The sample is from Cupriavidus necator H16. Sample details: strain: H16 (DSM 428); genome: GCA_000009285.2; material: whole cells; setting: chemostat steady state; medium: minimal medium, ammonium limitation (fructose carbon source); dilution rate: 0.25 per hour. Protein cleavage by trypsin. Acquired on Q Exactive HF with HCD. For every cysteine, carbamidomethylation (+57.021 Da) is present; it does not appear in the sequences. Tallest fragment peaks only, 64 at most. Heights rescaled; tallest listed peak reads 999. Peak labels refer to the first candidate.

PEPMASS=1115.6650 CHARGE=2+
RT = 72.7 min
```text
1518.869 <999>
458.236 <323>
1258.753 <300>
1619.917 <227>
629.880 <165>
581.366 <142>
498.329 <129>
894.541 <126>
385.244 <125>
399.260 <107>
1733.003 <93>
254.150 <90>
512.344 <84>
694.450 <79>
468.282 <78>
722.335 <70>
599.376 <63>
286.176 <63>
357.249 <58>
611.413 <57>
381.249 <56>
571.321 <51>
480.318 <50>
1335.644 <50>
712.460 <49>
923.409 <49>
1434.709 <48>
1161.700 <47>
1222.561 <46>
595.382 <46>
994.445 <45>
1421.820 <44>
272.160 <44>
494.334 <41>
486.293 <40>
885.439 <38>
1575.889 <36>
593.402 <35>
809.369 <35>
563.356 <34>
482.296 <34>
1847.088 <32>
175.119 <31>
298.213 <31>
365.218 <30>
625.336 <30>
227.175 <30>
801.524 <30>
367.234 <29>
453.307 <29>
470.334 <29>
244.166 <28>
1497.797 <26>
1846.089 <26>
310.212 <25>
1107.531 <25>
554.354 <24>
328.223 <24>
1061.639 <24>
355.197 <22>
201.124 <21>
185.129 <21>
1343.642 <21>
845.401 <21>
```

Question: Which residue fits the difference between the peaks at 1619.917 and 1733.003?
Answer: Gap: 113.086 | Match: leucine or isoleucine (L/I) | Residue mass: 113.084

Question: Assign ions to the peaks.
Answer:
- y14, 1518.87
- y4, 458.24
- y12, 1258.75
- y15, 1619.92
- y12^2, 629.88
- b5, 498.33
- y8, 894.54
- b4, 385.24
- internal-TAIL, 399.26
- y16, 1733.00
- b3-H2O, 254.15
- b7-H2O, 694.45
- internal-TAI, 286.18
- a4, 357.25
- b6, 611.41
- internal-GIPL, 381.25
- y5, 571.32
- b5-H2O, 480.32
- b7, 712.46
- y11, 1161.70
- y13, 1421.82
- b3, 272.16
- b6-H2O, 593.40
- y17 iso1, 1847.09
- y1, 175.12
- internal-AIL, 298.21
- internal-PPGI, 365.22
- internal-PYPPGI, 625.34
- internal-IL, 227.18
- b4-H2O, 367.23
- a5, 470.33
- a3, 244.17
- y17, 1846.09
- internal-LLT-H2O, 310.21
- internal-LLT, 328.22
- b2, 201.12
- internal-AI, 185.13

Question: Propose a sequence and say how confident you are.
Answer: VTAILLTPYPPGIPLLIPGER
Chance of being right: 99%

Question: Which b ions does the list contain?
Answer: b2, b3, b4, b5, b6 and b7.

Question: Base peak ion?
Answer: That peak, m/z 1518.869, is y14: the last 14 residues (PYPPGIPLLIPGER), charge 1+.